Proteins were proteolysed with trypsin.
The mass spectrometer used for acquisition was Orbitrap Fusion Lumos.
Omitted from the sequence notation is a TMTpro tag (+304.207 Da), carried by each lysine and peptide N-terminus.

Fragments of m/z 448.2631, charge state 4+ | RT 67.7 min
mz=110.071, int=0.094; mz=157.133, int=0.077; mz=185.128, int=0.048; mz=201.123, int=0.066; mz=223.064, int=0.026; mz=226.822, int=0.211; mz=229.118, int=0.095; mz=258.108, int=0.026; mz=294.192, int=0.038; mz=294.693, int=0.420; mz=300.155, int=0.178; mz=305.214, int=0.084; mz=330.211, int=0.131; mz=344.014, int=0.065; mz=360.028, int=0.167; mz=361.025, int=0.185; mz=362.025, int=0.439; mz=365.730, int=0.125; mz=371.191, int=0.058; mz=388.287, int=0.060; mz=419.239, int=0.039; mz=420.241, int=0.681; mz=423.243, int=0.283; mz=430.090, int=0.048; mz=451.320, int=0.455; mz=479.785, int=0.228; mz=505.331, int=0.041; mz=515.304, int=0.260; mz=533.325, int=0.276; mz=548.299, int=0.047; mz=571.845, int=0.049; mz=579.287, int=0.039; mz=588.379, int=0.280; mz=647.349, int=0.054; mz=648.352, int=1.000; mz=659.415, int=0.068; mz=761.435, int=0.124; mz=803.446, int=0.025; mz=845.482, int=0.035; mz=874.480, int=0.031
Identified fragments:
  110.07 immonium H
  157.13 int LA-CO
  185.13 int LA
  201.12 int ID-CO
  229.12 int ID
  258.11 int DAA
  294.69 y2^2
  300.16 int DLA
  305.21 tag ion
  330.21 y3^2
  365.73 y4^2
  371.19 int ALDA
  420.24 b1
  423.24 y5^2
  451.32 y1
  479.79 y6^2
  505.33 a2
  515.30 y7^2
  533.33 b2
  571.85 y8^2
  588.38 y2
  648.35 b3
  659.42 y3
  761.44 b4
  845.48 y5
Candidates, best first: {"DIDLALDAAHK": 0.99}
PTMs: only the fixed ones; Monoisotopic mass: 1789.0231 Da; Error: +0.1 ppm; Bond coverage: 10 of 10; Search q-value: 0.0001